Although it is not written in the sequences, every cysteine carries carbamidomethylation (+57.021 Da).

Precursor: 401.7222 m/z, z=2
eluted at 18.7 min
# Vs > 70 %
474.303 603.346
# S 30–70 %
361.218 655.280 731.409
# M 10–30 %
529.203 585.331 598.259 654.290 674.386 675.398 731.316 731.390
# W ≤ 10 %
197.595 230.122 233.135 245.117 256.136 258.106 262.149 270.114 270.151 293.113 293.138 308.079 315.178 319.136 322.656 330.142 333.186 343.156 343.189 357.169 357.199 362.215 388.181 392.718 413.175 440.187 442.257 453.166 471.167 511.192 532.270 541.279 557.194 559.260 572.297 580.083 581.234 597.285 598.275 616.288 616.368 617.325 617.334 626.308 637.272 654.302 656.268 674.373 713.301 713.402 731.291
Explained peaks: 262.149 y2 +SR; 361.218 y3 +V; 474.303 y4 +I; 603.346 y5 +E; 674.386 y6 +A; 731.409 y7 +G; 585.331 y5-18; 713.402 y7-18; 357.199 y7-18^2; 392.718 p-18^2; 258.106 internal-GAE
ID: AGAEIVSR (very strong, 99%)
PTMs: none
Calculated mass: 801.4345 Da
Error: -5.7 ppm
Backbone bonds with an ion: 6 of 7
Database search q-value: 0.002
Observed mass: 801.430 Da
Order taken from the database: S7-R8

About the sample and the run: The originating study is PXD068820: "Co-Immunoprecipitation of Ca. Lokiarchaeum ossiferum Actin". Species of origin: Candidatus Lokiarchaeum ossiferum. The sample: material: formaldehyde-crosslinked cell lysate; treatment: IgG beads (control); extract: immunoprecipitation, on-bead digest. Proteolysis: trypsin. What were the spectra measured on? timsTOF HT.